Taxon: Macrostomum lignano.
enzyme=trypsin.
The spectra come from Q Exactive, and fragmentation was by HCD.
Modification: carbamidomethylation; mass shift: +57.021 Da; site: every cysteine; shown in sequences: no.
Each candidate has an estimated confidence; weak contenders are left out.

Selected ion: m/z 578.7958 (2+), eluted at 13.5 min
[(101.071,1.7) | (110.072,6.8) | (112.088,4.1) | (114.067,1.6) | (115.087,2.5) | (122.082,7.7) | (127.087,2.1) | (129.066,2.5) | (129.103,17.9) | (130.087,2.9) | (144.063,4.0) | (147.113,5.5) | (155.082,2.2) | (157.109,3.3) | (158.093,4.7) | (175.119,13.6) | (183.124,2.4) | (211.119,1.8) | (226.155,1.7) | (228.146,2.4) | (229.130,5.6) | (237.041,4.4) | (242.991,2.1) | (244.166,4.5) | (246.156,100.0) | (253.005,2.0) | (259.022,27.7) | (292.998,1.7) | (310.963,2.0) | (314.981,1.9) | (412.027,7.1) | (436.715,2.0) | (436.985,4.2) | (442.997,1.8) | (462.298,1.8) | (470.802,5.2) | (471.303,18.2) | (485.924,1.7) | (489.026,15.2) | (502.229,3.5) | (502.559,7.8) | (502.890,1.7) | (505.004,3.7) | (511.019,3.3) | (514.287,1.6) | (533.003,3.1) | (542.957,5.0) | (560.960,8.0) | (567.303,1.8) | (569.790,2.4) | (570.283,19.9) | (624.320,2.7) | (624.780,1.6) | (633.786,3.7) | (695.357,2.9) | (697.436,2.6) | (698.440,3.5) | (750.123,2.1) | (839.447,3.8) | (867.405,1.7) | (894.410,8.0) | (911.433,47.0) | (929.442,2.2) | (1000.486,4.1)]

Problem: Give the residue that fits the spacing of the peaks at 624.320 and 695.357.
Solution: The gap amounts to 71.037; the matching residue is alanine (A) at residue mass 71.037.

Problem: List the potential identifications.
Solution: RAGPGGAGATDAR, 0.99

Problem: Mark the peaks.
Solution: 101.07 -> int AG-CO, 112.09 -> imm. R-NH3, 127.09 -> int GP-CO, 129.07 -> int AG, 155.08 -> int GP, 157.11 -> y(1)-H2O, 158.09 -> y(1)-NH3, 175.12 -> y(1), 211.12 -> b(2)-NH3, 228.15 -> b(2), 229.13 -> y(2)-NH3, 246.16 -> y(2), 436.72 -> y(10)++, 567.30 -> b(7), 569.79 -> precursor-H2O++, 570.28 -> precursor-NH3++, 624.32 -> b(8), 695.36 -> b(9), 894.41 -> b(11)-NH3, 911.43 -> b(11), 929.44 -> y(11), 1000.49 -> y(12)